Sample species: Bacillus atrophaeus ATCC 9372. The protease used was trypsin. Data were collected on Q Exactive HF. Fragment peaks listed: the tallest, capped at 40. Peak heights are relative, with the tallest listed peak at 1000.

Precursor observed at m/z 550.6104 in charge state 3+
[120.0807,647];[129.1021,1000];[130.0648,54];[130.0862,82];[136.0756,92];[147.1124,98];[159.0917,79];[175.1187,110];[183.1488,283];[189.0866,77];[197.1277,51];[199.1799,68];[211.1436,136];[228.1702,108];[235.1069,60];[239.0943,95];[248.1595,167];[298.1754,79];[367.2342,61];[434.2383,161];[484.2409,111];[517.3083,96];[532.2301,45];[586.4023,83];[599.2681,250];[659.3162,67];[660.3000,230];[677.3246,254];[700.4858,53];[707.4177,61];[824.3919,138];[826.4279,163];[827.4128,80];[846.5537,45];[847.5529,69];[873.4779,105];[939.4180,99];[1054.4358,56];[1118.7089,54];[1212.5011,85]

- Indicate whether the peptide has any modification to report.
  The answer is no.

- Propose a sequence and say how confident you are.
    VKPLSADDFQDWTK (99%)

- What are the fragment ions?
  - y1-H2O, 129.10
- imm(F), 120.08
- y5, 677.32
- int PLSADD, 599.27
- y5-NH3, 660.30
- y2, 248.16
- b8, 826.43
- y3, 434.24
- y6, 824.39
- b2-NH3, 211.14
- int PLSAD, 484.24
- b2, 228.17
- y7, 939.42
- y1, 147.11
- y1-NH3, 130.09
- imm(W), 159.09
- int PLS, 298.18
- y5-H2O, 659.32
- y8, 1054.44

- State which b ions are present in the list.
  b2 and b8.

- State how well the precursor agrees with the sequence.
  The theoretical m/z is 550.6105, which gives an error of -0.2 ppm.